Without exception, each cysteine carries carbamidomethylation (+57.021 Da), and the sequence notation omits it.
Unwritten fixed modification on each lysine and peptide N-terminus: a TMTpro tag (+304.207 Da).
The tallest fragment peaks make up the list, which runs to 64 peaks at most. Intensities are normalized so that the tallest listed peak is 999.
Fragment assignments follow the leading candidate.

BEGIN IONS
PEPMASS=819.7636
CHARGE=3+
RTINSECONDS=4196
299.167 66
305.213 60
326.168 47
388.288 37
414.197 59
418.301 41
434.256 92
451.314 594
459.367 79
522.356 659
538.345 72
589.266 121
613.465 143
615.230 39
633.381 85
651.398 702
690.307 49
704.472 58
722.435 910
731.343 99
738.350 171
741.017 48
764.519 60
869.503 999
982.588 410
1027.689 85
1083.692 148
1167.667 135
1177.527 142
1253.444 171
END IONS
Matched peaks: cleaved tag 305.21; int(DINA) 414.20; b(1) 434.26; y(1) 451.31; y(2) 522.36; b(7)²⁺ 589.27; y(3)-H2O 633.38; y(3) 651.40; y(4) 722.44; b(3) 731.34; b(10)²⁺ 738.35; y(5) 869.50; y(6) 982.59; y(8) 1167.67; b(7) 1177.53
Leading candidate: ECHSMLDINALFAEAK
Estimated confidence: 99%
Elemental formula: C95[13C]14H175N23[15N]4O32S2
Theoretical neutral mass: 2456.2689 Da
Precursor mass error: +0.0 ppm
Cleavages seen: 10 of 15
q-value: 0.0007
Taxon: Homo sapiens
Order taken from the database: C2-H3, S4-D7, N9-A10

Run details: The sample analysed here came from Homo sapiens. Sample details: run type: fraction series; extract: whole proteome (no phospho-enrichment); tmt channels: vehicle (DMSO) or ALK inhibitor (AL1), monoculture or coculture with fibroblasts, 4 replicates each; fraction: 17. The protease here was trypsin. The peptides were measured on Q Exactive.